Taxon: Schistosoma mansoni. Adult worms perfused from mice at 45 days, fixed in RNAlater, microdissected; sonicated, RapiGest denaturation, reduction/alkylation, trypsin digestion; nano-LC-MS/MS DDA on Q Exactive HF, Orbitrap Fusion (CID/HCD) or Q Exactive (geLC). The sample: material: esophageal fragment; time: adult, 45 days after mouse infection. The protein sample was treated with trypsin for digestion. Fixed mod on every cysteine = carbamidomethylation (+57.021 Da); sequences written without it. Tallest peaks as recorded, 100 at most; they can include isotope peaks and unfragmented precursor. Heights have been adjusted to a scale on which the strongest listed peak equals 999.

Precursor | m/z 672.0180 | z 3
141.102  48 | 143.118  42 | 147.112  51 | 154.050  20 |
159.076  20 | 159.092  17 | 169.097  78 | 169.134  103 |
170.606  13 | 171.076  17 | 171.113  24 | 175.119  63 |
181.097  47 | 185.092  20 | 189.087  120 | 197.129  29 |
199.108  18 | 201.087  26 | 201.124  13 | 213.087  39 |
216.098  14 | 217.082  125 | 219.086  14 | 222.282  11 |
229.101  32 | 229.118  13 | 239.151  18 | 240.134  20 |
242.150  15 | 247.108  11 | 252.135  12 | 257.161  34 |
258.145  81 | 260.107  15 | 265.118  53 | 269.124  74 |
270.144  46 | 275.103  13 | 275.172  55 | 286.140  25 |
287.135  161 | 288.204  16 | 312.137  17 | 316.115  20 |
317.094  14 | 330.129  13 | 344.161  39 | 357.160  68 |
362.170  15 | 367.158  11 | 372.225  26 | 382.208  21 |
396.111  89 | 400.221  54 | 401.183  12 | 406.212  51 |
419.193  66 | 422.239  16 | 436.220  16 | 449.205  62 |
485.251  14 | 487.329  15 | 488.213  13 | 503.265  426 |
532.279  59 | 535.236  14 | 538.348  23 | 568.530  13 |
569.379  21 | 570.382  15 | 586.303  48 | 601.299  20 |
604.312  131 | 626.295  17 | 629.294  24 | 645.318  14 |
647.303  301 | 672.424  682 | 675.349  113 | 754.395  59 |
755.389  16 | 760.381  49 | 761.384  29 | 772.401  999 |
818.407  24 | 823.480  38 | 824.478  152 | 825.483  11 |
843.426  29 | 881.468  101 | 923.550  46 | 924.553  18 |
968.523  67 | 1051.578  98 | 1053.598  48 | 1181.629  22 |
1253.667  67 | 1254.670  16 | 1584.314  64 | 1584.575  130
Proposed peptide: ASQLPTYGIDPVPATPMQK
ID confidence: 0.99
Modified residues: none; Molecular formula: C90H144N22O28S; Monoisotopic mass: 2013.0241 Da; Precursor mass error: +4.0 ppm; Cleavages seen: 13 of 18; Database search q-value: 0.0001; Stretches of unproven order: A1-S2, P5-Y7, I9-D10, P11-V12
Peak labels: y1 +K 147.112, y2 +Q 275.172, y3 +M 406.212, y4 +P 503.265, y4(2+) 252.135, y5 +T 604.312, y6 +A 675.349, y7 +P 772.401, y9 +PV 968.523, y12 +GID 1253.667, b2 +AS 159.076, b3 +Q 287.135, b4 +L 400.221, b8 818.407, y2-H2O 257.161, y2-NH3 258.145, y4-H2O 485.251, y5-H2O 586.303, y7-H2O 754.395, b3-H2O 269.124, b4-H2O 382.208, a4 372.225, internal PA-CO 141.102, internal GI-CO 143.118, internal PA 169.097, internal PV-CO 169.134, internal GI 171.113, internal PT-H2O 181.097, internal DP-CO 185.092, internal PV 197.129, internal PT 199.108, internal ID-CO 201.124, internal DP 213.087, internal SQ 216.098, internal PM 229.101, internal ID 229.118, internal QL 242.150, internal TY-H2O 247.108, internal MQ 260.107, internal TY 265.118, internal PAT 270.144, internal GID 286.140, internal PTY-H2O 344.161, internal PMQ 357.160, internal PTY 362.170, internal ATPM 401.183, internal PTYG 419.193, internal YGID 449.205, internal PTYGI 532.279, internal PATPMQ 626.295, internal PTYGID 647.303, y12 iso1 1254.670